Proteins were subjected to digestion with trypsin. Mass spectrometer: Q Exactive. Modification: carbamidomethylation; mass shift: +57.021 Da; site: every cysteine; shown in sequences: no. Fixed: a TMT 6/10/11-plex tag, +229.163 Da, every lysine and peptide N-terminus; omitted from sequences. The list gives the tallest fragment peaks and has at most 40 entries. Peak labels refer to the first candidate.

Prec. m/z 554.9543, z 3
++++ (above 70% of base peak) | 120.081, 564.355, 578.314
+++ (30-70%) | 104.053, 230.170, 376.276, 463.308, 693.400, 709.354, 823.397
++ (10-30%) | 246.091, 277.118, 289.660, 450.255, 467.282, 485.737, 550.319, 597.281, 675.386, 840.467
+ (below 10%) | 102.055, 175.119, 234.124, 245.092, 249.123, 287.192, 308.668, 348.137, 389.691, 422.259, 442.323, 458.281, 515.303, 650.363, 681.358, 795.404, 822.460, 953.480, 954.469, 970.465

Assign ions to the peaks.
b(3) 578.314, y(3) 564.355, immonium F 120.081, y(2) 463.308, b(5) 823.397, y(1) 376.276, b(4) 709.354, y(4) 693.400, cleaved tag 230.170, immonium M 104.053, b(2) 450.255, y(4)-18 675.386, a(3) 550.319, y(5) 840.467, internal-MN 246.091, internal-FE 277.118, a(4) 681.358, b(6) 970.465, a(5) 795.404, internal-FE-28 249.123, immonium E 102.055, a(2) 422.259, b(1) 287.192, y(5)-18 822.460

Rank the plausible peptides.
  GYQMNFETSK, 99%